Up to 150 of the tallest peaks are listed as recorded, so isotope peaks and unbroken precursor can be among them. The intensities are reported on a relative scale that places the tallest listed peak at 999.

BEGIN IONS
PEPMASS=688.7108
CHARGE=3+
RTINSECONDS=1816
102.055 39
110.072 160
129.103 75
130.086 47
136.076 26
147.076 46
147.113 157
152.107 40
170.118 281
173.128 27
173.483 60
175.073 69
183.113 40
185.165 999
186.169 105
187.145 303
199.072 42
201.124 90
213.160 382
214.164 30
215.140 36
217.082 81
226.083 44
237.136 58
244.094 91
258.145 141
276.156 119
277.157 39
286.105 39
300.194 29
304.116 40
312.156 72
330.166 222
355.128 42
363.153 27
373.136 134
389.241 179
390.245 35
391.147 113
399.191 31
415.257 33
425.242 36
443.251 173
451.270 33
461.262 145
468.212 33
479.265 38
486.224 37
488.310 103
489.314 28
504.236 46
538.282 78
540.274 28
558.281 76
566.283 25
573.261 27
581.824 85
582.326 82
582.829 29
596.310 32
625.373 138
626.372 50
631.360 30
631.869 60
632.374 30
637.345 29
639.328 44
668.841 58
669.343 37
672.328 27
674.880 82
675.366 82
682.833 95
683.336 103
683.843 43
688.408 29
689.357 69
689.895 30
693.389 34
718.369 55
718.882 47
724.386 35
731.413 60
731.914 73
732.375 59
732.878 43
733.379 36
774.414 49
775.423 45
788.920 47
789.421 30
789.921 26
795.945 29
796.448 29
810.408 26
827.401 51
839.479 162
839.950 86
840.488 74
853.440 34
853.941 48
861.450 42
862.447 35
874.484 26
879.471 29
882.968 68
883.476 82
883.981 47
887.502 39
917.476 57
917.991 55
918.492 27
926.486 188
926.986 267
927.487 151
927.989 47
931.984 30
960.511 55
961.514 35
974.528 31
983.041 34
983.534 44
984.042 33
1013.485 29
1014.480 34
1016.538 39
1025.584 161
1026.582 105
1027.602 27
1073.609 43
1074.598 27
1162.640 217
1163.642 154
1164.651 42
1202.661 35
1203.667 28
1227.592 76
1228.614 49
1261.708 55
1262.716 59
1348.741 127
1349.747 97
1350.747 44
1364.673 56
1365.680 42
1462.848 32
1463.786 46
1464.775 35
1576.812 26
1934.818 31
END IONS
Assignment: VLSSSEISVHWK[+86.0368]HVLEK 90%
Modified residues: hydroxyisobutyrylation on K12; Chemical formula: C94H150N24O28; Monoisotopic mass: 2063.1051 Da; Intensity explained: 60%; Bond coverage: 14 of 16; Species: Mus musculus; Neutral mass: 2063.111 Da; Stretches of unproven order: W11-K12
Identified fragments: 102.055 immonium E, 110.072 immonium H, 129.103 y1-H2O, 130.086 y1-NH3, 147.076 int SS-CO, 147.113 y1, 173.128 int LS-CO, 175.073 int SS, 183.113 int LS-H2O, 185.165 a2, 186.169 a2 M+1, 199.072 int SE-H2O, 201.124 int LS, 213.160 b2, 214.164 b2 M+1, 217.082 int SE, 237.136 int VH, 258.145 y2-H2O, 276.156 y2, 277.157 y2 M+1, 286.105 int SSE-H2O, 300.194 b3, 304.116 int SSE, 312.156 int SEI-H2O, 330.166 int SEI, 389.241 y3, 390.245 y3 M+1, 391.147 int SSSE, 451.270 int K[+86.0368]HV, 479.265 int HVLE, 488.310 y4, 489.314 y4 M+1, 538.282 int HWK[+86.0368], 581.824 y8++, 582.326 y8++ M+1, 582.829 y8++ M+2, 625.373 y5, 626.372 y5 M+1, 631.360 y9++, 637.345 int VHWK[+86.0368], 674.880 y10++, 731.413 y11++, 731.914 y11++ M+1, 788.920 b13++, 789.421 b13++ M+1, 789.921 b13++ M+2, 795.945 y12++, 796.448 y12++ M+1, 882.968 y14++, 883.476 y14++ M+1, 883.981 y14++ M+2, 917.476 y15-H2O++, 926.486 y15++, 926.986 y15++ M+1, 927.487 y15++ M+2, 927.989 y15++ M+3, 974.528 y16-NH3++, 983.041 y16++, 1025.584 y7, 1026.582 y7 M+1, 1162.640 y8, 1163.642 y8 M+1, 1164.651 y8 M+2, 1261.708 y9, 1262.716 y9 M+1, 1348.741 y10, 1349.747 y10 M+1, 1350.747 y10 M+2, 1576.812 b13

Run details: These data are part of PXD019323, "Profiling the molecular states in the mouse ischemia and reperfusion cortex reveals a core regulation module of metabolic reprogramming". Source organism: Mus musculus. Proteins were proteolysed with trypsin. Acquisition: HCD on Q Exactive Plus.